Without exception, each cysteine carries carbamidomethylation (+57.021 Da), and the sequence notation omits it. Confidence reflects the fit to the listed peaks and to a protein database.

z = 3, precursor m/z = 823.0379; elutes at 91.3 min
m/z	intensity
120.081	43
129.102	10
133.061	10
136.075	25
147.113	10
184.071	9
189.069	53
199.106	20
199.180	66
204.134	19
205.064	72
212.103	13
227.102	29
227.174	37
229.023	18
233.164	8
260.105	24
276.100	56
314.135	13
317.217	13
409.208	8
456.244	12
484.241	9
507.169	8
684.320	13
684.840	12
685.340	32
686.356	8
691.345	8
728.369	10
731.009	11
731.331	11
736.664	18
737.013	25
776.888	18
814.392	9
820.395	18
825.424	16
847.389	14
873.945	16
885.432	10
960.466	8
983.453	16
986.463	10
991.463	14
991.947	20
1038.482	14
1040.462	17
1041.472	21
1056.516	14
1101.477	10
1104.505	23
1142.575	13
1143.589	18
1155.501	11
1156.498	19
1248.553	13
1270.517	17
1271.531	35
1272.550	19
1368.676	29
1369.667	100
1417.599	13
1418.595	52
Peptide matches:
1) MGAPESGLAEYLFDKHTLGDSDN [90%]
Modified residues: none; Molecular formula: C106H159N27O39S; Calculated monoisotopic mass: 2466.1009 Da; Precursor error: -3.7 ppm; Explained intensity: 18%; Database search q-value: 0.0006; Organism: Homo sapiens
Interpreted peaks:
120.081	43	immonium F
129.102	10	n/a
133.061	10	y1
136.075	25	immonium Y
147.113	10	n/a
184.071	9	n/a
189.069	53	b2
199.106	20	n/a
199.180	66	n/a
204.134	19	n/a
205.064	72	n/a
212.103	13	n/a
227.102	29	n/a
227.174	37	n/a
229.023	18	n/a
233.164	8	n/a
260.105	24	b3
276.100	56	n/a
314.135	13	n/a
317.217	13	n/a
409.208	8	n/a
456.244	12	n/a
484.241	9	n/a
507.169	8	y5
684.320	13	n/a
684.840	12	n/a
685.340	32	n/a
686.356	8	n/a
691.345	8	n/a
728.369	10	n/a
731.009	11	n/a
731.331	11	n/a
736.664	18	n/a
737.013	25	n/a
776.888	18	n/a
814.392	9	b9
820.395	18	n/a
825.424	16	n/a
847.389	14	n/a
873.945	16	n/a
885.432	10	n/a
960.466	8	n/a
983.453	16	n/a
986.463	10	y9
991.463	14	y18++
991.947	20	n/a
1038.482	14	n/a
1040.462	17	n/a
1041.472	21	n/a
1056.516	14	n/a
1101.477	10	y10
1104.505	23	y20++
1142.575	13	n/a
1143.589	18	n/a
1155.501	11	n/a
1156.498	19	n/a
1248.553	13	y11
1270.517	17	n/a
1271.531	35	n/a
1272.550	19	n/a
1368.676	29	n/a
1369.667	100	n/a
1417.599	13	n/a
1418.595	52	n/a

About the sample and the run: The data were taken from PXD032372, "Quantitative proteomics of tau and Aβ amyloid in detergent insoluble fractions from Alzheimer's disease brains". The sample is from Homo sapiens. Conditions of this sample: material: frontal cortex; clinical group: Alzheimer's disease. Proteolysis: trypsin. MS/MS on Orbitrap Eclipse, fragmentation by HCD.